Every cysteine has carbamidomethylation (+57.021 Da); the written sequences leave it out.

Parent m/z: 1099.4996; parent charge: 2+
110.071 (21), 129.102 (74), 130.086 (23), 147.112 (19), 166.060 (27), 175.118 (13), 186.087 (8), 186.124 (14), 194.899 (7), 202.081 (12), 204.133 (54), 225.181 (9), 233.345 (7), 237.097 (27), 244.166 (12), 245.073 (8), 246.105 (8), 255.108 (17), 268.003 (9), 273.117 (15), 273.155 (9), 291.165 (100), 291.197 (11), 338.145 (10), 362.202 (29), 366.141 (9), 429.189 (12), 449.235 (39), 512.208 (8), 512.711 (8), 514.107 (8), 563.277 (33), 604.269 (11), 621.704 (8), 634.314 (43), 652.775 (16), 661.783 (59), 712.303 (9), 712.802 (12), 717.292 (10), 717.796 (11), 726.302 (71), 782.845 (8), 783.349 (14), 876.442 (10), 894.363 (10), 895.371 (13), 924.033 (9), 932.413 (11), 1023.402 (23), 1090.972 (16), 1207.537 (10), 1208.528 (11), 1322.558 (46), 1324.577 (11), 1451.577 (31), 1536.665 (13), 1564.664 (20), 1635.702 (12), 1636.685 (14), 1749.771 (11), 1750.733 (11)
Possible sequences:
* [+27.9949]-HAEQERDELADEIANSASGK (confidence 0.70)
Fragment matches: {"imm(H)": 110.071, "y1-18": 129.102, "y1-17": 130.086, "y1": 147.112, "b1": 166.060, "internal AN": 186.087, "y2-18": 186.124, "internal NS": 202.081, "y2": 204.133, "b2": 237.097, "internal ANS-18": 255.108, "internal ANS": 273.117, "y3-18": 273.155, "y3": 291.165, "a3": 338.145, "y4": 362.202, "b3": 366.141, "y5": 449.235, "y6": 563.277, "b10^2": 604.269, "y7": 634.314, "b11-18^2": 652.775, "b11^2": 661.783, "b12-18^2": 717.292, "b12-17^2": 717.796, "b12^2": 726.302, "b13^2": 782.845, "b13^2 M+1": 783.349, "y9": 876.442, "b7": 894.363, "b8": 1023.402, "p-17^2": 1090.972, "b10": 1207.537, "b11": 1322.558, "b12": 1451.577, "b13": 1564.664, "b14": 1635.702, "b15": 1749.771}

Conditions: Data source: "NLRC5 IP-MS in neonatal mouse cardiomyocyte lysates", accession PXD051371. The sample derives from Mus musculus. Peptides were generated by digestion with trypsin. Mass spectrometer: Q Exactive HF. Fragmentation method: HCD.